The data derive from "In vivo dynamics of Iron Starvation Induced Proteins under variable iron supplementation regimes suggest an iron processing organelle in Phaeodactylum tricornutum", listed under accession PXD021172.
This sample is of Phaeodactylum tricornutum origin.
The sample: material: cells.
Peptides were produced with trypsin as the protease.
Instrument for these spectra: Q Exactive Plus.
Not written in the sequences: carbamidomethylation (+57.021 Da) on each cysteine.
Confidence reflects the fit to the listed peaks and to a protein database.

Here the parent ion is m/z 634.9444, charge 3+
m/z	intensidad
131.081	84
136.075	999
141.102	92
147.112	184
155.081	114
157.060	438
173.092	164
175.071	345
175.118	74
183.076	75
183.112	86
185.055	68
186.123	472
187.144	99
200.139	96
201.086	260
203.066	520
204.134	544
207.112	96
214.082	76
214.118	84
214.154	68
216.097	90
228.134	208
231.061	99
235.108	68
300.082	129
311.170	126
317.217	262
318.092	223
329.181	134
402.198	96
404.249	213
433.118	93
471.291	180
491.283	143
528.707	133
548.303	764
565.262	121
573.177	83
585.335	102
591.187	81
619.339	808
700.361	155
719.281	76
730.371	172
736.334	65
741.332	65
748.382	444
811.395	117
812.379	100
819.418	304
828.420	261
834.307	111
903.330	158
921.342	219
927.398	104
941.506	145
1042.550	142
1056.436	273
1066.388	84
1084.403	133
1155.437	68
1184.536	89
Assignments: 147.112 [y1]; 204.134 [y2]; 317.217 [y3]; 404.249 [y4]; 491.283 [y5]; 548.303 [y6]; 619.339 [y7]; 748.382 [y8]; 819.418 [y9]; 1184.536 [y12]; 203.066 [b2]; 318.092 [b3]; 433.118 [b4]; 591.187 [b6]; 719.281 [b7]; 834.307 [b8]; 921.342 [b9]; 1084.403 [b10]; 1155.437 [b11]; 186.123 [y2-H2O]; 730.371 [y8-H2O]; 185.055 [b2-H2O]; 300.082 [b3-H2O]; 573.177 [b6-H2O]; 903.330 [b9-H2O]; 1066.388 [b10-H2O]; 175.071 [a2]; 173.092 [AE-CO internal]; 183.076 [AE-H2O internal]; 200.139 [AK internal]; 201.086 [AE internal]; 207.112 [YA-CO internal]; 216.097 [AGS internal]; 231.061 [DD internal]; 235.108 [YA internal]; 402.198 [DSAK internal]; 136.075 [Y immonium]
Candidate: SDDDSAKDSYAEAGSSLGK
How sure: 99%
Molecular formula: C76H119N21O36 | Calculated monoisotopic mass: 1901.8127 Da | Precursor mass error: -0.7 ppm | Share of listed intensity explained: 71% | Bond coverage: 16 of 18 | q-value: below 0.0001 | Source protein: Cytosol aminopeptidase domain-containing protein (PTTT1_LOCUS52134, A0A8J9XCY1)